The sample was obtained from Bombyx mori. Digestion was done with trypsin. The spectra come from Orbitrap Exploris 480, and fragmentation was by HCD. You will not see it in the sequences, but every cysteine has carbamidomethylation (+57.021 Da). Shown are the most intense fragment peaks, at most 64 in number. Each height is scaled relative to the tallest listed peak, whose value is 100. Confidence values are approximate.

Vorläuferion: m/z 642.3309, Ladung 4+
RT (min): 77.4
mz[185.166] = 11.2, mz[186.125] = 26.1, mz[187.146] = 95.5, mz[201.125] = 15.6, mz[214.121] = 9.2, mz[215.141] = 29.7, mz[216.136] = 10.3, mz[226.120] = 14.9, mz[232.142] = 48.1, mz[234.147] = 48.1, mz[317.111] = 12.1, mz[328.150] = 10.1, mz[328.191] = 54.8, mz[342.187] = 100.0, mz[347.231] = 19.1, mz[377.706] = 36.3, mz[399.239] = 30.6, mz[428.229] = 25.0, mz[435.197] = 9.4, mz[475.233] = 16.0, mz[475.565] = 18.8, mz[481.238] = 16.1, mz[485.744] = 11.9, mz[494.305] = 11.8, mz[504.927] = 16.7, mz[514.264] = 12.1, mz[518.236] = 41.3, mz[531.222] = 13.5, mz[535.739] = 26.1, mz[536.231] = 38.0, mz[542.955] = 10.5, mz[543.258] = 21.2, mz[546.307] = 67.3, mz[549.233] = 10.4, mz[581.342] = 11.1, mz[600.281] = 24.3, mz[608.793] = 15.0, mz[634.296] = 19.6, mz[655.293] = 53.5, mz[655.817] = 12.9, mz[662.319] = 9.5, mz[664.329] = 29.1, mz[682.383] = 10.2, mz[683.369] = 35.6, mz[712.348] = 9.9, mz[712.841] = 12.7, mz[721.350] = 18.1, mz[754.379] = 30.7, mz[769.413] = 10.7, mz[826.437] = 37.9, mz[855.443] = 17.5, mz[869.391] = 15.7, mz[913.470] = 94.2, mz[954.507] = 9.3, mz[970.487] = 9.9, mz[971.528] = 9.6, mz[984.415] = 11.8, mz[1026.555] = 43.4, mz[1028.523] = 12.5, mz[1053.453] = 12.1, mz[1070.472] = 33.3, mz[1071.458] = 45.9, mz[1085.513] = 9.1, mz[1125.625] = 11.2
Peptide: RLEFHATN[Deamidated]DNKNVLSGSTSFISK [very high]
Modifications: deamidation on N8
Molecular formula: C111H176N32O38
Precursor mass error: +4.7 ppm
Cleavages seen: 18 of 22
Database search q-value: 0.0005
Observed mass: 2565.294 Da
Residues whose order the peaks leave open: R1-E3, T18-S19, S22-K23
Marked peaks: 234.15 [y2] | 347.23 [y3] | 494.31 [y4] | 682.38 [y6] | 769.41 [y7] | 826.44 [y8] | 913.47 [y9] | 1026.56 [y10] | 1125.63 [y11] | 399.24 [b3] | 546.31 [b4] | 683.37 [b5] | 342.19 [b5^2] | 377.71 [b6^2] | 428.23 [b7^2] | 970.49 [b8] | 485.74 [b8^2] | 1085.51 [b9] | 543.26 [b9^2] | 600.28 [b10^2] | 664.33 [b11^2] | 721.35 [b12^2] | 481.24 [b12^3] | 514.26 [b13^3] | 216.14 [y2-H2O] | 655.82 [b11-NH3^2] | 712.35 [b12-H2O^2] | 712.84 [b12-NH3^2] | 186.13 [NV-CO internal] | 201.13 [LS internal] | 214.12 [NV internal]